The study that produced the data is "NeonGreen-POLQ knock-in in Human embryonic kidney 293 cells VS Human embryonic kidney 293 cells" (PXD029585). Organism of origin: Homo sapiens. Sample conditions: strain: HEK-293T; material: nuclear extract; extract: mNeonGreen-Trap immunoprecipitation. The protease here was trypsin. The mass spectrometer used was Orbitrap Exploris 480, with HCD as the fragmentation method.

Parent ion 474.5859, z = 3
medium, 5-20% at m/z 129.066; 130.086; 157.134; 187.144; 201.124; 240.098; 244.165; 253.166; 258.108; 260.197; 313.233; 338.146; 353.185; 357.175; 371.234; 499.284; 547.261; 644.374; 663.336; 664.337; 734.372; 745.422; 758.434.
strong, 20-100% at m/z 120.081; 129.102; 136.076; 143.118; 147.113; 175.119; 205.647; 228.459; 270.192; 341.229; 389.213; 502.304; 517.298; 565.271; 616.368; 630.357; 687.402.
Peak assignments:
175.119: y1
338.146: b3
389.213: y3
502.304: y4
547.261: b5-18
565.271: b5
630.357: y5
664.337: b6
Peptide: EAHLNVQQIVDR
Estimated confidence: firm, 99%
Modifications: none | Formula: C60H100N20O20 | Theoretical neutral mass: 1420.7423 Da | Explained intensity: 20% | Backbone bonds with an ion: 7 of 11 | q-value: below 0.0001 | Protein match: Centrosomal protein of 290 kDa (CEP290, O15078) | Residues: 1771-1782 | Precursor neutral mass: 1420.736 Da
Probably co-isolated: LKEYEAAVEQLK (3+, m/z 474.26): y1 147.113, y2 260.197, y4 517.298, y5 616.368, b5 663.336, y6 687.402, b6 734.372